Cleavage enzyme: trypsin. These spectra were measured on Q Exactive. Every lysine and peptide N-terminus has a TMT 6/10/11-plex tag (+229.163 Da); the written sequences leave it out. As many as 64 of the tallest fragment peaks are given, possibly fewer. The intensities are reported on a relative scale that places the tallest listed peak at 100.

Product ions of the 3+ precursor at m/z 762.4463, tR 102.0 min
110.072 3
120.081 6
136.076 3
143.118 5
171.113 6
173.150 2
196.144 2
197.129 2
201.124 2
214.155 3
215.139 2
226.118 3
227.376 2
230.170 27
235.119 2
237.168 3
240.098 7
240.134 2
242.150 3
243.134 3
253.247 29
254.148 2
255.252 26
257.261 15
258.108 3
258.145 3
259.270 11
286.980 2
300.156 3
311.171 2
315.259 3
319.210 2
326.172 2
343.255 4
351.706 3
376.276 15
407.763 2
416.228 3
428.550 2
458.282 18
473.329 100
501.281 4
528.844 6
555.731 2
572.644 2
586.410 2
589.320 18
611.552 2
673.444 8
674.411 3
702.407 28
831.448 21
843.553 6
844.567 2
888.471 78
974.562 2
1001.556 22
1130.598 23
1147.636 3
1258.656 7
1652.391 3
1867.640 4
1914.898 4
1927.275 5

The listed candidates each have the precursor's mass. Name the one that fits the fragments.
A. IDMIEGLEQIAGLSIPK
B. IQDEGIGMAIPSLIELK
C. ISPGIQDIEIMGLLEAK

The answer is A. b and y ions that find a matching peak: 15 for A, 3 for B and 2 for C.

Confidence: 99%
Annotation: 376.28 = y1, 473.33 = y2, 237.17 = y2++, 586.41 = y3, 673.44 = y4, 843.55 = y6, 343.26 = b1, 458.28 = b2, 589.32 = b3, 702.41 = b4, 831.45 = b5, 888.47 = b6, 1001.56 = b7, 1130.60 = b8, 1258.66 = b9, 315.26 = a1, 674.41 = a4, 143.12 = int GL-CO, 171.11 = int GL, 201.12 = int LS, 214.16 = int QI-CO, 215.14 = int IE-CO, 240.10 = int EQ-H2O, 240.13 = int GLS-H2O, 242.15 = int QI, 243.13 = int IE, 258.11 = int EQ, 258.15 = int GLS, 300.16 = int IEG, 230.17 = cleaved tag